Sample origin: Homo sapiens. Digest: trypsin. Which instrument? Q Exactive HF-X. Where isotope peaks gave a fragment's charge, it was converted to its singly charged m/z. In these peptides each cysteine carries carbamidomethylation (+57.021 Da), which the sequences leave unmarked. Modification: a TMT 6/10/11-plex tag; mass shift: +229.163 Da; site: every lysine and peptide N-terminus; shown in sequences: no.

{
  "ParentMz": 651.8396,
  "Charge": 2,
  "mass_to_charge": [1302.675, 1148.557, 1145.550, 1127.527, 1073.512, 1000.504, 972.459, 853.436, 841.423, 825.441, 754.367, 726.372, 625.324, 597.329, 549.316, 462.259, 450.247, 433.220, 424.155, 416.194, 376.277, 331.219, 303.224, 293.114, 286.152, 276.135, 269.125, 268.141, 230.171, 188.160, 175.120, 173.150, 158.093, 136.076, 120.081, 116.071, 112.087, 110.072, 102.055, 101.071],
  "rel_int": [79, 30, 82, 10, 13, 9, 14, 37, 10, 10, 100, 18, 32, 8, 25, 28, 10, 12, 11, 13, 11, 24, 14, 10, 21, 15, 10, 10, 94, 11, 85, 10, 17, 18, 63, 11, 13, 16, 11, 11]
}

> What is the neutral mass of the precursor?
The expression (m/z − 1.00728) × 2 evaluates to 1301.665 Da.

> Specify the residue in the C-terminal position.
Arginine [R].

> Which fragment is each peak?
Imm-Q at 101.071 | Imm-E at 102.055 | Imm-R-NH3 at 112.087 | Imm-F at 120.081 | Imm-Y at 136.076 | y1-NH3 at 158.093 | y1 at 175.120 | intact tag at 230.171 | int. FQ at 276.135 | y2-NH3 at 286.152 | int. YE at 293.114 | a1 at 303.224 | b1 at 331.219 | int. MYE at 424.155 | y3-NH3 at 433.220 | y3 at 450.247 | b2 at 462.259 | y4 at 549.316 | a3 at 597.329 | b3 at 625.324 | a4 at 726.372 | b4 at 754.367 | a5 at 825.441 | y6 at 841.423 | b5 at 853.436 | y7 at 972.459 | b6 at 1000.504 | precursor at 1302.675

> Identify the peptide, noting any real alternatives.
TMYEVFQR, probability 0.99

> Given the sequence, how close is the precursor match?
By calculation the m/z is 651.8393, which means an error of +0.4 ppm.

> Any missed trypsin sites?
No site was missed.

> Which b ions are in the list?
b1, b2, b3, b4, b5 and b6.

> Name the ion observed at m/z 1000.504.
The identity of the m/z 1000.504 peak is b6: the first 6 residues (TMYEVF), charge 1+.